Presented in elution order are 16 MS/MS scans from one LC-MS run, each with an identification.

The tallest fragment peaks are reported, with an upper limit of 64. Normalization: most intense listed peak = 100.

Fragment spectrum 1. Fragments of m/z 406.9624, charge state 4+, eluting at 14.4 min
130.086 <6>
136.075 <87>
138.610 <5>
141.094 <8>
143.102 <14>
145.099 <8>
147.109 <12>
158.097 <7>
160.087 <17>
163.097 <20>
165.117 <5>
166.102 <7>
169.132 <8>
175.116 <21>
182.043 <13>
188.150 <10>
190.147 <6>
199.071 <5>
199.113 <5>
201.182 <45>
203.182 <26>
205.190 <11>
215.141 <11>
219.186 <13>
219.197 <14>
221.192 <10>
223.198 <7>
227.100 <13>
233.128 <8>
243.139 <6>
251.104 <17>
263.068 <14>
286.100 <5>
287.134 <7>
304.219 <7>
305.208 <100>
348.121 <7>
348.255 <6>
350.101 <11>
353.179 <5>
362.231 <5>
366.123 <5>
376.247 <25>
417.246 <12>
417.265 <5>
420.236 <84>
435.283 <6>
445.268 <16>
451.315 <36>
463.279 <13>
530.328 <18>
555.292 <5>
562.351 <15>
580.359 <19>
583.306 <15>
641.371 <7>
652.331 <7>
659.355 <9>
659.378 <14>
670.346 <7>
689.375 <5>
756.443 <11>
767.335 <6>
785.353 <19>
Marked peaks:
451.32  y1
580.36  y2
420.24  b1
583.31  b2
670.35  b3
785.35  b4
562.35  y2-H2O
652.33  b3-H2O
767.34  b4-H2O
350.10  SDM[Oxidation] internal
136.08  imm Y
305.21  intact tag
Ranked matches:
* [iTRAQ8plex]-DYSDM[Oxidation]IEK[iTRAQ8plex] (0.99)
Modified residues: an iTRAQ 8-plex tag on the N-terminus, oxidation on M5 and an iTRAQ 8-plex tag on K8 | Calculated monoisotopic mass: 1623.8275 Da | Protein's organism: Thermococcus eurythermalis | Precursor neutral mass: 1623.820 Da

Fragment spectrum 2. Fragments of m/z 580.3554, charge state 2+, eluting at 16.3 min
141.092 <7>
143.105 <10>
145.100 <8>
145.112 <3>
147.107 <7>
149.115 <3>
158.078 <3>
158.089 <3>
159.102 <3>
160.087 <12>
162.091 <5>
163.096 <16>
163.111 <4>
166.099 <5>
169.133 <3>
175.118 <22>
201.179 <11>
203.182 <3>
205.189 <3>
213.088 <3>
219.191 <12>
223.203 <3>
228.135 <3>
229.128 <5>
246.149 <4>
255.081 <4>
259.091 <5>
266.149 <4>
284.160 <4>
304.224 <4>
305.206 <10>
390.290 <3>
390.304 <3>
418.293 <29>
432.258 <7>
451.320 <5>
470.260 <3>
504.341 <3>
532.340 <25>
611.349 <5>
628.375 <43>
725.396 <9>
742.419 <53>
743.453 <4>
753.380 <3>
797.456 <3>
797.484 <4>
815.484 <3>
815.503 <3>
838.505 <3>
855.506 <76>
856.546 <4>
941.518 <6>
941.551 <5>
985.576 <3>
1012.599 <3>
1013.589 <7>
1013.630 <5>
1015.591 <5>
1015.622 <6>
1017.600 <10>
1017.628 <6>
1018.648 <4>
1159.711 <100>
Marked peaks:
175.12  y1
432.26  y4
628.38  y6
742.42  y7
418.29  b1
532.34  b2
815.48  b5
229.13  y2-NH3
611.35  y6-NH3
725.40  y7-NH3
797.48  b5-H2O
390.30  a1
504.34  a2
1159.71  prec
266.15  PVS-H2O internal
284.16  PVS internal
Ranked matches:
* [iTRAQ8plex]-INPVSVAR (0.99)
Modified residues: an iTRAQ 8-plex tag on the N-terminus | Calculated monoisotopic mass: 1158.7028 Da | Protein's organism: Thermococcus eurythermalis | Precursor neutral mass: 1158.696 Da

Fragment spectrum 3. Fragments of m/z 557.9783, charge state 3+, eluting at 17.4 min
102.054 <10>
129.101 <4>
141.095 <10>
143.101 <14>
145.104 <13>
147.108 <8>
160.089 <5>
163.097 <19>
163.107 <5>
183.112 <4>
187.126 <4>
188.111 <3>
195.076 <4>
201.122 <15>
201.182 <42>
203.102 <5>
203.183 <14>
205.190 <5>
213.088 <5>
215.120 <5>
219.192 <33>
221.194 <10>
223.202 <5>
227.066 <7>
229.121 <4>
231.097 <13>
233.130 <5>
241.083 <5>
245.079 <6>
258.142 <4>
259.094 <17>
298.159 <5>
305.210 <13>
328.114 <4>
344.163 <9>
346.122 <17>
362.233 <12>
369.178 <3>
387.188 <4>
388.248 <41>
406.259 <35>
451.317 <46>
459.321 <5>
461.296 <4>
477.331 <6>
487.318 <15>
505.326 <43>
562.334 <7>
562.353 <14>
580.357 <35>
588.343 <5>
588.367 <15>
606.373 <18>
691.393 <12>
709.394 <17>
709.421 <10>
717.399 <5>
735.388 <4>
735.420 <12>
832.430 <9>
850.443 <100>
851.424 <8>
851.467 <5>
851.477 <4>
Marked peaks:
451.32  y1
580.36  y2
709.39  y3
406.26  b1
505.33  b2
606.37  b3
735.42  b4
850.44  b5
562.35  y2-H2O
691.39  y3-H2O
487.32  b2-H2O
588.37  b3-H2O
717.40  b4-H2O
832.43  b5-H2O
477.33  a2
183.11  VT-H2O internal
201.12  VT internal
203.10  TE-CO internal
213.09  TE-H2O internal
231.10  TE internal
241.08  EE-H2O internal
259.09  EE internal
328.11  TED-H2O internal
346.12  TED internal
102.05  imm E
305.21  intact tag
Ranked matches:
* [iTRAQ8plex]-TVTEDIEEK[iTRAQ8plex] (0.99)
Modified residues: an iTRAQ 8-plex tag on the N-terminus and an iTRAQ 8-plex tag on K9 | Calculated monoisotopic mass: 1670.9188 Da | Protein's organism: Thermococcus eurythermalis | Precursor neutral mass: 1670.913 Da

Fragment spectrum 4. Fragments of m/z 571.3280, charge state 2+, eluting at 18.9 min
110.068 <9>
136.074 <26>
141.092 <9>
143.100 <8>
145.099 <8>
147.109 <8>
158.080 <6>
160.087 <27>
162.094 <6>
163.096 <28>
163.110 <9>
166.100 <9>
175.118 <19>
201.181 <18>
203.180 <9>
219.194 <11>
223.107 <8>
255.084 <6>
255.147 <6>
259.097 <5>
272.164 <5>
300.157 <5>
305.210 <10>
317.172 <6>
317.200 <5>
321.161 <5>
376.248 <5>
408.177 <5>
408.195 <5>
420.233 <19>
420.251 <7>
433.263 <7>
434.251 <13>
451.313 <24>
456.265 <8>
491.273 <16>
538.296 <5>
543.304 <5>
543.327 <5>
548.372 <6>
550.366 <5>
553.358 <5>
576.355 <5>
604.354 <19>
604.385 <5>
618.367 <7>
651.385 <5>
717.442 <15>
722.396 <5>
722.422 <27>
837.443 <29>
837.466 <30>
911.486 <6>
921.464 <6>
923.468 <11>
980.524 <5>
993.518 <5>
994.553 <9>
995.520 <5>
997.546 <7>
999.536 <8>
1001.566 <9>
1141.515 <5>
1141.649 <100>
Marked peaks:
175.12  y1
538.30  y4
651.39  y5
722.42  y6
420.23  b1
491.27  b2
604.35  b3
717.44  b4
321.16  y2-NH3
408.20  y3-NH3
576.36  a3
1141.65  prec
136.07  imm Y
305.21  intact tag
Ranked matches:
* [iTRAQ8plex]-DAIISYR (0.98)
Modified residues: an iTRAQ 8-plex tag on the N-terminus | Calculated monoisotopic mass: 1140.6446 Da | Protein's organism: Thermococcus eurythermalis | Precursor neutral mass: 1140.641 Da

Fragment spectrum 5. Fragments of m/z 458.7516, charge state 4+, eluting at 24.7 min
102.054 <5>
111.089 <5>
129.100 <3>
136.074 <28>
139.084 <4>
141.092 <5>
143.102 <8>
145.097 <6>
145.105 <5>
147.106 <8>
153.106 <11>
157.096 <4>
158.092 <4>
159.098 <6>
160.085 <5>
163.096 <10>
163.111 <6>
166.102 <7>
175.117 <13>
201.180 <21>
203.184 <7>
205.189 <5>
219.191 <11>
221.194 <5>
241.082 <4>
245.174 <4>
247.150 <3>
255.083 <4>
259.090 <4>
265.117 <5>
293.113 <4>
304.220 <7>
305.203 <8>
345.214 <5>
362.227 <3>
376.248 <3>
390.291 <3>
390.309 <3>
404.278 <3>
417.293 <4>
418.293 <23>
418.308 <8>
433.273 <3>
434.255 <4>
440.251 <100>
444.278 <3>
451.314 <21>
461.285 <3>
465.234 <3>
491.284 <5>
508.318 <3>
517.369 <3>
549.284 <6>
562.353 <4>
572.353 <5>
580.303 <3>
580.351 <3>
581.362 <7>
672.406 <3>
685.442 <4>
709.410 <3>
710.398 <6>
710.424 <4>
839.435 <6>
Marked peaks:
451.31  y1
580.35  y2
709.41  y3
418.29  b1
581.36  b2
710.40  b3
839.44  b4
562.35  y2-H2O
390.31  a1
102.05  imm E
136.07  imm Y
Ranked matches:
* [iTRAQ8plex]-LYEELGNEEK[iTRAQ8plex] (0.99)
Modified residues: an iTRAQ 8-plex tag on the N-terminus and an iTRAQ 8-plex tag on K10 | Calculated monoisotopic mass: 1830.9825 Da | Protein's organism: Thermococcus eurythermalis | Precursor neutral mass: 1830.977 Da

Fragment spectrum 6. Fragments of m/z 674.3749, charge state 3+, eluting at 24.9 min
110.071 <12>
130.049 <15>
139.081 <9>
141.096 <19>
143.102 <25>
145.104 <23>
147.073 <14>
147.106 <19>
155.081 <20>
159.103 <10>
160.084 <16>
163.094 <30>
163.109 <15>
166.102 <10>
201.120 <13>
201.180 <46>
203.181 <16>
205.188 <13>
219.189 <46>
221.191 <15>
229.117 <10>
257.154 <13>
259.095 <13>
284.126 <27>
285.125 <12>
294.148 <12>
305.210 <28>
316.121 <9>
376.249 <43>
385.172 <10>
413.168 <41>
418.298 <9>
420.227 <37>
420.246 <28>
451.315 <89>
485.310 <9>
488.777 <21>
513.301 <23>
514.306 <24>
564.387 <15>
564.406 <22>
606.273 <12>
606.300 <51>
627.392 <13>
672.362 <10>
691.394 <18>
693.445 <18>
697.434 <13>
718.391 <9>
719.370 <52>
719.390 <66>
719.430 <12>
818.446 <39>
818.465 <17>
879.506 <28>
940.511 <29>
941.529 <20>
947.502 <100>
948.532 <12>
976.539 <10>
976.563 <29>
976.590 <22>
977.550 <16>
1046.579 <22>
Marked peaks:
451.32  y1
564.41  y2
693.45  y3
879.51  y5
976.56  y6
488.78  y6(2+)
718.39  b4
305.21  intact tag
Ranked matches:
* [iTRAQ8plex]-NGELVEVPGEEIK[iTRAQ8plex] (0.90)
Modified residues: an iTRAQ 8-plex tag on the N-terminus and an iTRAQ 8-plex tag on K13 | Calculated monoisotopic mass: 2020.1302 Da | Protein's organism: Thermococcus eurythermalis | Precursor neutral mass: 2020.103 Da

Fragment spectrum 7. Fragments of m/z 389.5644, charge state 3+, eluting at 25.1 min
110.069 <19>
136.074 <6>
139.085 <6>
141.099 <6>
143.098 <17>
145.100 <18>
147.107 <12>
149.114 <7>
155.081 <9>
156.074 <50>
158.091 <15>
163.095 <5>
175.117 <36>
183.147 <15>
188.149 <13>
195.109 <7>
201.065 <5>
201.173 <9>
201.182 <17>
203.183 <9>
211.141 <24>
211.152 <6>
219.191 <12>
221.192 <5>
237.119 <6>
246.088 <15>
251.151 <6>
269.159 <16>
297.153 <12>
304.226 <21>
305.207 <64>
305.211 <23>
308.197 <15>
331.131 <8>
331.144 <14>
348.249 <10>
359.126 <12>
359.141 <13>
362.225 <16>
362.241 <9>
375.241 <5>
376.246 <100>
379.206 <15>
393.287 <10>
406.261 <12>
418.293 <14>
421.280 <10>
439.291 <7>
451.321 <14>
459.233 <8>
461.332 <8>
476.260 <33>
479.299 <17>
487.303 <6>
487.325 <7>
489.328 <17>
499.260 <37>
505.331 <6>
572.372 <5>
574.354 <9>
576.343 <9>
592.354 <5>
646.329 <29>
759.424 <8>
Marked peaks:
175.12  y1
379.21  y3
476.26  y4
418.29  b1
505.33  b2
592.35  b3
158.09  y1-NH3
459.23  y4-NH3
574.35  b3-H2O
305.21  intact tag
Ranked matches:
* [iTRAQ8plex]-LSSVPGFR (0.99)
Modified residues: an iTRAQ 8-plex tag on the N-terminus | Calculated monoisotopic mass: 1165.6762 Da | Protein's organism: Thermococcus eurythermalis | Precursor neutral mass: 1165.671 Da

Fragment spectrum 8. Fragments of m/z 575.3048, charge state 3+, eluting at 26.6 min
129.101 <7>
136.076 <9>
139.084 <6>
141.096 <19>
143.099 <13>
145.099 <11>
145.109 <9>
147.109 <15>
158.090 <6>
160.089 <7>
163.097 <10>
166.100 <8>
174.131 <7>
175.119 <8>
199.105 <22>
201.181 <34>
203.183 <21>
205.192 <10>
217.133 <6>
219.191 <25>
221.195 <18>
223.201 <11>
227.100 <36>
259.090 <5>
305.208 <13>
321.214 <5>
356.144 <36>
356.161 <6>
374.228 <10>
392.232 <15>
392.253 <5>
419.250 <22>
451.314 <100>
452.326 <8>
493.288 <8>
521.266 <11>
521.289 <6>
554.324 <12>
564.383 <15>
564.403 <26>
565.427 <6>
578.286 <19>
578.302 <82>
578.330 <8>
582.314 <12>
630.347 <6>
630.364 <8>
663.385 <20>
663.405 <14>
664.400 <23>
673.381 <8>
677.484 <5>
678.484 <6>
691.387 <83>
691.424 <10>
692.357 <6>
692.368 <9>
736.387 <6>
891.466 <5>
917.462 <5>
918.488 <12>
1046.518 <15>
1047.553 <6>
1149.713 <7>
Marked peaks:
175.12  y1
630.36  y6
891.47  y8
419.25  b1
582.31  b2
736.39  b4
158.09  y1-NH3
554.32  a2
136.08  imm Y
Ranked matches:
* [iTRAQ8plex]-NYPGPNFGIEGVR (0.90)
Modified residues: an iTRAQ 8-plex tag on the N-terminus | Calculated monoisotopic mass: 1722.8996 Da | Protein's organism: Thermococcus eurythermalis | Precursor neutral mass: 1722.893 Da
Probable co-eluting peptide: [iTRAQ8plex]-SEGLPEELIK[iTRAQ8plex] [z=3] - y1 451.31, y2 564.40, b3 578.30, y3 677.48, b4 691.39, b7 1046.52

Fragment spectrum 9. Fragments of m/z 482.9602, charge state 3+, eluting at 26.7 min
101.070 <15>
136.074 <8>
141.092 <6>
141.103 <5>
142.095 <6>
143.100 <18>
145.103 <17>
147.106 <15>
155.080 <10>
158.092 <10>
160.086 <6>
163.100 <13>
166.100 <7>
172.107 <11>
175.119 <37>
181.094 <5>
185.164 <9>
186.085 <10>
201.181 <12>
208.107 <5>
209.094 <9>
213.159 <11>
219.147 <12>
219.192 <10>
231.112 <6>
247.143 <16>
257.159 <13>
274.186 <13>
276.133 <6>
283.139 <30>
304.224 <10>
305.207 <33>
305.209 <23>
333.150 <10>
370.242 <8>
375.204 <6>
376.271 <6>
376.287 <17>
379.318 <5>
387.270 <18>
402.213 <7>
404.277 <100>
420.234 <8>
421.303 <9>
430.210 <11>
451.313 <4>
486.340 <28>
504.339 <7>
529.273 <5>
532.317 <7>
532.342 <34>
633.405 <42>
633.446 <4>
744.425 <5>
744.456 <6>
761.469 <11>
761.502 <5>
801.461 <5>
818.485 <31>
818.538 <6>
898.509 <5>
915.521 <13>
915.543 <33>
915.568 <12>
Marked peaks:
175.12  y1
274.19  y2
387.27  y3
486.34  y4
633.41  y5
761.47  y6
818.49  y7
915.54  y8
404.28  b1
532.34  b2
158.09  y1-NH3
257.16  y2-NH3
370.24  y3-NH3
801.46  y7-NH3
898.51  y8-NH3
376.29  a1
504.34  a2
155.08  PG internal
185.16  VI-CO internal
186.09  GQ internal
213.16  VI internal
219.15  FV-CO internal
247.14  FV internal
276.13  QF internal
283.14  QPG internal
375.20  QFV internal
430.21  PGQF internal
529.27  PGQFV internal
101.07  imm Q
Ranked matches:
* [iTRAQ8plex]-VQPGQFVIVR (0.99)
Modified residues: an iTRAQ 8-plex tag on the N-terminus | Calculated monoisotopic mass: 1445.8661 Da | Protein's organism: Thermococcus eurythermalis | Precursor neutral mass: 1445.859 Da

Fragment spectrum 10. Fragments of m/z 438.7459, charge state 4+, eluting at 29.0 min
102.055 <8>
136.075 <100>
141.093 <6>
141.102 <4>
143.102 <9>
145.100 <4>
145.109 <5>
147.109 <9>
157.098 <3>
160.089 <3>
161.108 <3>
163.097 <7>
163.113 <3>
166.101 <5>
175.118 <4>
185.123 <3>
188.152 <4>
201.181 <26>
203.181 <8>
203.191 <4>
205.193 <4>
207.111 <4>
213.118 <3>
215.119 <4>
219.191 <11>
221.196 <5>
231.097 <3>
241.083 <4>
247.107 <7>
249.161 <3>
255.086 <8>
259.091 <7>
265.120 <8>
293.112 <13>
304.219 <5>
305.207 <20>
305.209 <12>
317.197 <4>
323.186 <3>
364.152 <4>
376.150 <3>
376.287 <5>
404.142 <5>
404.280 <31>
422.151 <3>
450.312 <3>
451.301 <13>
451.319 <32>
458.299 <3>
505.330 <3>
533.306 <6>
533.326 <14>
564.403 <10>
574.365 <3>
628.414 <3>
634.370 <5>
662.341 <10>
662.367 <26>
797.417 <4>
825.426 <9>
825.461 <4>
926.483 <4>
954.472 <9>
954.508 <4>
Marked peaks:
451.32  y1
564.40  y2
404.28  b1
533.33  b2
662.37  b3
825.43  b4
954.47  b5
376.29  a1
505.33  a2
634.37  a3
926.48  a5
231.10  EE-CO internal
241.08  EE-H2O internal
259.09  EE internal
265.12  EY-CO internal
293.11  EY internal
364.15  YEA internal
102.06  imm E
136.08  imm Y
Ranked matches:
* [iTRAQ8plex]-VEEYEAYIK[iTRAQ8plex] (0.99)
Modified residues: an iTRAQ 8-plex tag on the N-terminus and an iTRAQ 8-plex tag on K9 | Calculated monoisotopic mass: 1750.9603 Da | Protein's organism: Thermococcus eurythermalis | Precursor neutral mass: 1750.954 Da

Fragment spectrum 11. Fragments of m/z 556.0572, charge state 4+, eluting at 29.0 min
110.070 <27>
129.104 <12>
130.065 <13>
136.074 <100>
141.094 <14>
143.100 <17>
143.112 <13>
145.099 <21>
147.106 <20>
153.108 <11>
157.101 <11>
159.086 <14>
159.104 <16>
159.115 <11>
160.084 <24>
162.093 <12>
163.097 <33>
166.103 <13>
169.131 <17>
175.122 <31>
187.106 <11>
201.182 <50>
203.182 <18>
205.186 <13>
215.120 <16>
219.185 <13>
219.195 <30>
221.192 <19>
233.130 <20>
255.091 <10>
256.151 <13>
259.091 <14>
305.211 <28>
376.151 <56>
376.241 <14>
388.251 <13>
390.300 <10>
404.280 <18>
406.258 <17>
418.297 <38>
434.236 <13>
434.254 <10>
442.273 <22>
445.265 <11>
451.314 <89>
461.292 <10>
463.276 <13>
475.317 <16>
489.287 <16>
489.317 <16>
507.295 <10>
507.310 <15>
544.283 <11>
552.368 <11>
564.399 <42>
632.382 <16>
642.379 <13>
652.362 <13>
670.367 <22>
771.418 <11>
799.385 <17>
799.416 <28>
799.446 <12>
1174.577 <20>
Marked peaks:
451.31  y1
564.40  y2
406.26  b1
507.31  b2
670.37  b3
799.42  b4
1174.58  b7
652.36  b3-H2O
642.38  a3
771.42  a4
376.15  PYD internal
136.07  imm Y
305.21  intact tag
Ranked matches:
* [iTRAQ8plex]-TTYEPYDVEVGVIK[iTRAQ8plex] (0.99)
Modified residues: an iTRAQ 8-plex tag on the N-terminus and an iTRAQ 8-plex tag on K14 | Calculated monoisotopic mass: 2220.2139 Da | Protein's organism: Thermococcus eurythermalis | Precursor neutral mass: 2220.200 Da

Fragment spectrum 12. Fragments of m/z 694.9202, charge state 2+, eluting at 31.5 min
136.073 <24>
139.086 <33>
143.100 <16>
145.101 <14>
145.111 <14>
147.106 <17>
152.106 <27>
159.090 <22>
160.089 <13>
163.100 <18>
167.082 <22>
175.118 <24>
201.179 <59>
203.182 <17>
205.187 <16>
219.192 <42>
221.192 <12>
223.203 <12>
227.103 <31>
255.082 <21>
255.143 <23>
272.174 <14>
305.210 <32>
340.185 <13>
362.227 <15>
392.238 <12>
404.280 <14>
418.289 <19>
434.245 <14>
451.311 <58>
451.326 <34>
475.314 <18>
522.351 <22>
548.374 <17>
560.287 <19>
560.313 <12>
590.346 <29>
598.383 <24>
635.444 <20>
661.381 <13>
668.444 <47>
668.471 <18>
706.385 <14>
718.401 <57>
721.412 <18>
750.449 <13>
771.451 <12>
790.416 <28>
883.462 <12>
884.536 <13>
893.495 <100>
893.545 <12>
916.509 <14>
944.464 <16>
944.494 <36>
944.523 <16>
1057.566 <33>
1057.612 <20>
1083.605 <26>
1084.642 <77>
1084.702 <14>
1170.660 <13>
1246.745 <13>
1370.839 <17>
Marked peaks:
175.12  y1
272.17  y2
668.44  y6
884.54  y8
392.24  b1
721.41  b4
255.14  y2-NH3
434.25  y8-NH3(2+)
Ranked matches:
* [iTRAQ8plex]-SITDIGLLPR (0.90)
Modified residues: an iTRAQ 8-plex tag on the N-terminus | Calculated monoisotopic mass: 1387.8342 Da | Protein's organism: Thermococcus eurythermalis | Precursor neutral mass: 1387.826 Da

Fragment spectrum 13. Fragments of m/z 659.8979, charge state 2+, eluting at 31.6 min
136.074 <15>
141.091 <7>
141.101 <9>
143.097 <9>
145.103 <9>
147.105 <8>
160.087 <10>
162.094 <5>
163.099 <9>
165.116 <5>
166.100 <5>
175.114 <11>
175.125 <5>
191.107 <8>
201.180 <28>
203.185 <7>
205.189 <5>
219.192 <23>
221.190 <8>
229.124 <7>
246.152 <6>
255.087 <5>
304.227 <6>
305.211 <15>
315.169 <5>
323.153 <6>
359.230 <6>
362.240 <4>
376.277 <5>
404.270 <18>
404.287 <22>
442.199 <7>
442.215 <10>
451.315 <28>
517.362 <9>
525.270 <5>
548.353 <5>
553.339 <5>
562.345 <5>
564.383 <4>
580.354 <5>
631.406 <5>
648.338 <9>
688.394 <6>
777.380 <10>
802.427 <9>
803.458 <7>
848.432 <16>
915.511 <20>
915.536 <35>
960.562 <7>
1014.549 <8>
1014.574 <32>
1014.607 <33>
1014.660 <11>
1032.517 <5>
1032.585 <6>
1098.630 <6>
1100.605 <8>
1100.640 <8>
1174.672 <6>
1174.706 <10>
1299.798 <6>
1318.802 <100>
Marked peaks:
246.15  y2
688.39  y6
802.43  y7
915.54  y8
404.29  b1
517.36  b2
631.41  b3
960.56  b6
229.12  y2-NH3
376.28  a1
305.21  intact tag
Ranked matches:
* [iTRAQ8plex]-VLNISELAR (0.90)
Modified residues: an iTRAQ 8-plex tag on the N-terminus | Calculated monoisotopic mass: 1317.7923 Da | Protein's organism: Thermococcus eurythermalis | Precursor neutral mass: 1317.781 Da

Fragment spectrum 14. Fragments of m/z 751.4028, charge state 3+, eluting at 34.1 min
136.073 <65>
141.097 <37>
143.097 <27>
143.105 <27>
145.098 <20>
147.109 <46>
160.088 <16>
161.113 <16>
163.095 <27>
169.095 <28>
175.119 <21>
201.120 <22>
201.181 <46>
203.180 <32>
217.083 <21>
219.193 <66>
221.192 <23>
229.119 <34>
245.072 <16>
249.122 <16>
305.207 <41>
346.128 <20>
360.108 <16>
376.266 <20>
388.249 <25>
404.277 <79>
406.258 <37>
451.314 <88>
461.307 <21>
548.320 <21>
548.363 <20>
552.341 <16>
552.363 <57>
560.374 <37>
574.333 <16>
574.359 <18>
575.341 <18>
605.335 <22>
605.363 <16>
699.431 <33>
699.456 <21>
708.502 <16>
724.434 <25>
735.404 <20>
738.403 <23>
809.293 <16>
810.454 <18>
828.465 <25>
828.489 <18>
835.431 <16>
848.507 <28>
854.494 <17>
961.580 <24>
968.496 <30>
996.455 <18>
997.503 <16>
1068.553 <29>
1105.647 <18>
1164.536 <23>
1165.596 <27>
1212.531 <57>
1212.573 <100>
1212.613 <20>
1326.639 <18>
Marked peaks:
451.31  y1
552.36  y2
699.43  y3
828.47  y4
404.28  b1
461.31  b2
605.36  b4
968.50  b7
1212.57  b9
810.45  y4-H2O
Ranked matches:
* [iTRAQ8plex]-VGSGFTDEDLVEFTK[iTRAQ8plex] (0.99)
Modified residues: an iTRAQ 8-plex tag on the N-terminus and an iTRAQ 8-plex tag on K15 | Calculated monoisotopic mass: 2251.1834 Da | Protein's organism: Thermococcus eurythermalis | Precursor neutral mass: 2251.187 Da

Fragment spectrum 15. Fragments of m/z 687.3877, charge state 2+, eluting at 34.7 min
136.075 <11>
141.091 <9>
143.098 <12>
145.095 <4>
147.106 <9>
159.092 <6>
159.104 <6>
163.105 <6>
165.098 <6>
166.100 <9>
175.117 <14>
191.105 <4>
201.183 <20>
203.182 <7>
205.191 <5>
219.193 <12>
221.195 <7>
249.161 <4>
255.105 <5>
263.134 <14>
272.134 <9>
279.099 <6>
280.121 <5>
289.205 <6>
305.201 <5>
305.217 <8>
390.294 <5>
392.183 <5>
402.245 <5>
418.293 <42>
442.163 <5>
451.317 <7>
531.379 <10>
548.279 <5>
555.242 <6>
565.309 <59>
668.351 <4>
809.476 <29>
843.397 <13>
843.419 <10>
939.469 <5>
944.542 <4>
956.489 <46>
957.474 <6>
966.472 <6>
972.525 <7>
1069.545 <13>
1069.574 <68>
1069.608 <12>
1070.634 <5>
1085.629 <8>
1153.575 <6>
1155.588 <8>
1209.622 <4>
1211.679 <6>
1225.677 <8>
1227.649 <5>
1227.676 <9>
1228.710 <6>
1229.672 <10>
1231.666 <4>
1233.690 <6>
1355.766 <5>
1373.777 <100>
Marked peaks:
175.12  y1
402.25  y3
565.31  y4
843.40  y6
956.49  y7
418.29  b1
531.38  b2
809.48  b4
972.53  b5
1085.63  b6
272.13  y2-NH3
548.28  y4-NH3
939.47  y7-NH3
390.29  a1
944.54  a5
1373.78  prec
392.18  LYD internal
442.16  YDY internal
555.24  LYDY internal
136.08  imm Y
Ranked matches:
* [iTRAQ8plex]-LLYDYINR (0.99)
Modified residues: an iTRAQ 8-plex tag on the N-terminus | Calculated monoisotopic mass: 1372.7658 Da | Protein's organism: Thermococcus eurythermalis | Precursor neutral mass: 1372.761 Da

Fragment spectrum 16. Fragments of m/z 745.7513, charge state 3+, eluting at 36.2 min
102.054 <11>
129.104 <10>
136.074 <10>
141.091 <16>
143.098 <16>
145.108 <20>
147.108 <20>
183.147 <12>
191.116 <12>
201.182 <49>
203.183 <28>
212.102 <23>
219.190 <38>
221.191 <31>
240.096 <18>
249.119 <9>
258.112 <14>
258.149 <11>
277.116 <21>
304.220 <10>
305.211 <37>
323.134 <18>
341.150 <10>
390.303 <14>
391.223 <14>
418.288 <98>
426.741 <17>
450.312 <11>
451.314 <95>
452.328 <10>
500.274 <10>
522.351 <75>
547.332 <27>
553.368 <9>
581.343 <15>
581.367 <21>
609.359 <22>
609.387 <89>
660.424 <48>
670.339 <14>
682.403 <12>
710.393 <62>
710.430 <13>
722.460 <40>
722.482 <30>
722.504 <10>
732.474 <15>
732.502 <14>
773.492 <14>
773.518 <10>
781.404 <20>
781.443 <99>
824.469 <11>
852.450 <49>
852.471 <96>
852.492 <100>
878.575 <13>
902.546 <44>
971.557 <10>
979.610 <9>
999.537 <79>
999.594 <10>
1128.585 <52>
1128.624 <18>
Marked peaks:
451.31  y1
522.35  y2
609.39  y3
722.48  y4
878.58  y6
979.61  y7
581.37  b2
710.39  b3
781.44  b4
852.47  b5
999.54  b6
1128.59  b7
390.30  a1
553.37  a2
682.40  a3
277.12  FE internal
102.05  imm E
136.07  imm Y
305.21  intact tag
Ranked matches:
* [iTRAQ8plex]-IYEAAFEQTGVLSAK[iTRAQ8plex] (0.99)
Modified residues: an iTRAQ 8-plex tag on the N-terminus and an iTRAQ 8-plex tag on K15 | Calculated monoisotopic mass: 2234.2408 Da | Protein's organism: Thermococcus eurythermalis | Precursor neutral mass: 2234.232 Da

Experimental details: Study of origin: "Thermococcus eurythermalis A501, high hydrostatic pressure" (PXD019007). Origin (species): Thermococcus eurythermalis. Conditions of this sample: strain: A501; material: cells; medium: Thermococcales rich medium; genome: CP008887-CP008888. Protease used: trypsin. The spectra were recorded on TripleTOF 5600.